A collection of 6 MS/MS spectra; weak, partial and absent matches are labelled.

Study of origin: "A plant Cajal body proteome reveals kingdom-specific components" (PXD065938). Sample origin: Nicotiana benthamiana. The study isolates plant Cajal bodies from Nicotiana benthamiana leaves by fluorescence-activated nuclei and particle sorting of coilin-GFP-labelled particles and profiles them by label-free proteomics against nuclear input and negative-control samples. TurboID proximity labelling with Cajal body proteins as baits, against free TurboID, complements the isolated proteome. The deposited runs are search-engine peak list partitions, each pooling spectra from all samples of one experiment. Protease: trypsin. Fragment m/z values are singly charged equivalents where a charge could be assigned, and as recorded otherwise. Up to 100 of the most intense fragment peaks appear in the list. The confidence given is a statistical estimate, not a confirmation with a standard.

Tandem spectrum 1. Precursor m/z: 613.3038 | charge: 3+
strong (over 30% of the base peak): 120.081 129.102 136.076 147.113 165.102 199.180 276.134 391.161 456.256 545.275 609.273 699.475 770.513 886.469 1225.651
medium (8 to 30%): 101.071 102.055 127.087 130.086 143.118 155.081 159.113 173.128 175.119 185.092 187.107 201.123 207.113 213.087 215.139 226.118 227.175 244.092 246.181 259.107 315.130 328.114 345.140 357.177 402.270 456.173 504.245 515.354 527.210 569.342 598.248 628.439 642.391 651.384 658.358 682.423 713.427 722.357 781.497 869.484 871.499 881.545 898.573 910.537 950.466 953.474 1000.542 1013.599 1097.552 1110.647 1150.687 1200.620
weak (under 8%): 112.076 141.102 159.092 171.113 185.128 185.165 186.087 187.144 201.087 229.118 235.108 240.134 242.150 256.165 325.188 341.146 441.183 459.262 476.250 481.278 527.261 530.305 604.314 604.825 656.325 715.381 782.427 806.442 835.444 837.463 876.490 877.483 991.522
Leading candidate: none found

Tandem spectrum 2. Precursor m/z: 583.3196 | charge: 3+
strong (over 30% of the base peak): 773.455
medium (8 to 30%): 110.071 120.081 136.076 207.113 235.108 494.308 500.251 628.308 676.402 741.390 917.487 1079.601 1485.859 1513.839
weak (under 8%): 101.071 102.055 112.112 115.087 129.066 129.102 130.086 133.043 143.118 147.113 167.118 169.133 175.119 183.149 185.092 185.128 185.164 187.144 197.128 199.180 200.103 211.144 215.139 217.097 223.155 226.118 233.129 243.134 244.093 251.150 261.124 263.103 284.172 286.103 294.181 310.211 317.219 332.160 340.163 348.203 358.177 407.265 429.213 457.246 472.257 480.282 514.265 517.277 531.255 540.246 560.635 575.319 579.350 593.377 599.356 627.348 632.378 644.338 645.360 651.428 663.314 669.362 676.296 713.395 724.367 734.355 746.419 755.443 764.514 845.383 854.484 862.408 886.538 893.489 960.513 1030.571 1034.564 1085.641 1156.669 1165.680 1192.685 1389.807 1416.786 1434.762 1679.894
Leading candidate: unknown

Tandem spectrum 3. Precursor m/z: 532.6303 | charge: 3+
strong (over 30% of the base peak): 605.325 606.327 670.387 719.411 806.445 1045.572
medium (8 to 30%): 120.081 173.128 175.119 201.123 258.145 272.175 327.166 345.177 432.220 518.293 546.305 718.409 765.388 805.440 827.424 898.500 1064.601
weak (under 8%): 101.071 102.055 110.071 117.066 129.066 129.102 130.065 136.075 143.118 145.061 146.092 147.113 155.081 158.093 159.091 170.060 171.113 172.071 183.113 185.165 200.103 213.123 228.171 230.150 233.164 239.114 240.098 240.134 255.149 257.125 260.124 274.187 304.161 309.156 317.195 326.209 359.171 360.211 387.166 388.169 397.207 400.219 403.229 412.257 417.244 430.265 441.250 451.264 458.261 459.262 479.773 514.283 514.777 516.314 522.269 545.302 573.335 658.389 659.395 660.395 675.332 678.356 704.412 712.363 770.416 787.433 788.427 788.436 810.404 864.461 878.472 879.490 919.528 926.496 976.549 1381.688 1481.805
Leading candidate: VKEGLENGVPGLEVR (99%)
Elemental formula: C69H118N20O23; Error: +0.8 ppm; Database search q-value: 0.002
Identified fragments:
* 175.12 = y1
* 274.19 = y2
* 403.23 = y3
* 516.31 = y4
* 573.34 = y5
* 670.39 = y6
* 228.17 = b2
* 827.42 = b8
* 926.50 = b9
* 158.09 = y1-17
* 397.21 = b4-17
* 810.40 = b8-17
* 898.50 = a9
* 102.06 = E immonium

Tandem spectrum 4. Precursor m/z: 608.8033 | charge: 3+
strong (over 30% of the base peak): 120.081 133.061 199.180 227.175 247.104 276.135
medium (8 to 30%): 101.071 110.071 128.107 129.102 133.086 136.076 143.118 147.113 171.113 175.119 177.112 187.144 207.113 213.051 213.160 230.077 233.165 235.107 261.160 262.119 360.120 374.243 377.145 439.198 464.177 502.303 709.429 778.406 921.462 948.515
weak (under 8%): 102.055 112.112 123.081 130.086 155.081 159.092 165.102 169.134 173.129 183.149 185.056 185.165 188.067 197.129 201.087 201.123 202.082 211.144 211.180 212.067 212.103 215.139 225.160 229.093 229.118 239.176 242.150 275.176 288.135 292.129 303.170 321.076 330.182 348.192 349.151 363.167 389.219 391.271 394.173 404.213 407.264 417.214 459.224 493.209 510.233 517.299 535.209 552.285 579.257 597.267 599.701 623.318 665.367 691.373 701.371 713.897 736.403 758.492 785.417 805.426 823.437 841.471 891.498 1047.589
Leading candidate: not identified

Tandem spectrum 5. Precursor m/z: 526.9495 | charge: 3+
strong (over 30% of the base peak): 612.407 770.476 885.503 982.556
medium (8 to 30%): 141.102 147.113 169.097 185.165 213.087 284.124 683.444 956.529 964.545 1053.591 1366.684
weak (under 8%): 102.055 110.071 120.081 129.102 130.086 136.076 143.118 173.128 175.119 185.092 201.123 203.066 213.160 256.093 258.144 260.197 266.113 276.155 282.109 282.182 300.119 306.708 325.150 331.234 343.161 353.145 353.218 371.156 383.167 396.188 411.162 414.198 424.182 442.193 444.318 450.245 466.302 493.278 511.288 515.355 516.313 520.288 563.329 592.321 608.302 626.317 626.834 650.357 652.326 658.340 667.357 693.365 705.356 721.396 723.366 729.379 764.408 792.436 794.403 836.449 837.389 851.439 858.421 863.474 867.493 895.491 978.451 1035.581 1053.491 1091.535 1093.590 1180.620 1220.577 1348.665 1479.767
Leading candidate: VIDASHPDLLEIEK (90%)
Elemental formula: C70H115N17O24; Error: -2.2 ppm; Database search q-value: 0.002
Identified fragments:
* 147.11 = y1
* 276.16 = y2
* 956.53 = y8
* 1093.59 = y9
* 1180.62 = y10
* 1366.68 = y12
* 1479.77 = y13
* 213.16 = b2
* 129.10 = y1-18
* 130.09 = y1-17
* 258.14 = y2-18
* 1348.67 = y12-18
* 185.17 = a2
* 102.06 = E immonium
* 110.07 = H immonium

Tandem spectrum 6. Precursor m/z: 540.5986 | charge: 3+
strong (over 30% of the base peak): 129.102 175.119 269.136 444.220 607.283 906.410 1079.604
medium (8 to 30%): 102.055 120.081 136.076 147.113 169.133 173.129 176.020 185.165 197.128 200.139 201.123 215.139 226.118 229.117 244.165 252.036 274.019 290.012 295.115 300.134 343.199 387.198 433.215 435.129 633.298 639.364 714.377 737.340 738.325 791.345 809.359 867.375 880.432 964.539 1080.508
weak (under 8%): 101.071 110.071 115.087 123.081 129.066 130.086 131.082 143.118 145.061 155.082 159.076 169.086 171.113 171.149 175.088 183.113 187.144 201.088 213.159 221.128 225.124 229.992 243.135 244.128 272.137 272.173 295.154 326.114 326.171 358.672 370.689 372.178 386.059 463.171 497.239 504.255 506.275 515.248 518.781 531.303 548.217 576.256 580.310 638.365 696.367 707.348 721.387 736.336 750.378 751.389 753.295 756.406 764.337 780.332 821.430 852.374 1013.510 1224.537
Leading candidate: not identified